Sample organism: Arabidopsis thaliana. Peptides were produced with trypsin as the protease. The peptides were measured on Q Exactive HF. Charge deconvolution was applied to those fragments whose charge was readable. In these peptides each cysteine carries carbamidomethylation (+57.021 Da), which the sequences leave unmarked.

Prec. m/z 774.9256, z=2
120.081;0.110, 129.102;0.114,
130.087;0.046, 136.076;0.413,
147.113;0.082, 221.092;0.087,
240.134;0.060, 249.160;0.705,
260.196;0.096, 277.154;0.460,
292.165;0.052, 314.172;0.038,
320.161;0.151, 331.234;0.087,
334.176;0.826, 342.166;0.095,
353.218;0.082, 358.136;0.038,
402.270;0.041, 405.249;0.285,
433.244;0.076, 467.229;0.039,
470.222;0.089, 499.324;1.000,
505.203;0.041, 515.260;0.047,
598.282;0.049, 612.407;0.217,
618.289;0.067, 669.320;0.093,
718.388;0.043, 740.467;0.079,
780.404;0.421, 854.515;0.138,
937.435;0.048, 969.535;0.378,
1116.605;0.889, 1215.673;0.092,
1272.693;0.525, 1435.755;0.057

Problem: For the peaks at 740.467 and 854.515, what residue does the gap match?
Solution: The gap is 114.048, which matches asparagine (N), residue mass 114.043.

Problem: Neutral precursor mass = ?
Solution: Using (m/z − 1.00728) × 2, the mass is 1547.837 Da.

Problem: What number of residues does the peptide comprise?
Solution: It has 14 residues.

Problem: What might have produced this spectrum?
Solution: IYGVFDNQLPAALK
Confidence: secure
Not ruled out: nothing close

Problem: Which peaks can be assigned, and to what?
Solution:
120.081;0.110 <imm F>, 129.102;0.114 <y(1)-H2O>,
130.087;0.046 <y(1)-NH3>, 136.076;0.413 <imm Y>,
147.113;0.082 <y(1)>, 221.092;0.087 <YG internal>,
240.134;0.060 <PAA internal>, 249.160;0.705 <a(2)>,
260.196;0.096 <y(2)>, 277.154;0.460 <b(2)>,
292.165;0.052 <?>, 314.172;0.038 <?>,
320.161;0.151 <YGV internal>, 331.234;0.087 <y(3)>,
334.176;0.826 <b(3)>, 342.166;0.095 <?>,
353.218;0.082 <LPAA internal>, 358.136;0.038 <DNQ internal>,
402.270;0.041 <y(4)>, 405.249;0.285 <a(4)>,
433.244;0.076 <b(4)>, 467.229;0.039 <YGVF internal>,
470.222;0.089 <?>, 499.324;1.000 <y(5)>,
505.203;0.041 <FDNQ internal>, 515.260;0.047 <?>,
598.282;0.049 <?>, 612.407;0.217 <y(6)>,
618.289;0.067 <?>, 669.320;0.093 <?>,
718.388;0.043 <y(13)++>, 740.467;0.079 <y(7)>,
780.404;0.421 <?>, 854.515;0.138 <y(8)>,
937.435;0.048 <b(8)>, 969.535;0.378 <y(9)>,
1116.605;0.889 <y(10)>, 1215.673;0.092 <y(11)>,
1272.693;0.525 <y(12)>, 1435.755;0.057 <y(13)>

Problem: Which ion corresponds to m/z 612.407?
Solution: m/z 612.407 is assigned as y(6), that is, the last 6 residues (LPAALK), charge 1+.

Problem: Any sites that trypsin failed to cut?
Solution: There are none.

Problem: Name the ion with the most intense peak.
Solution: For m/z 499.324, the assignment is y(5): the last 5 residues (PAALK), charge 1+.

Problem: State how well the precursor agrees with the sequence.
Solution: The mass error is +1.2 ppm, as the calculated m/z is 774.9247.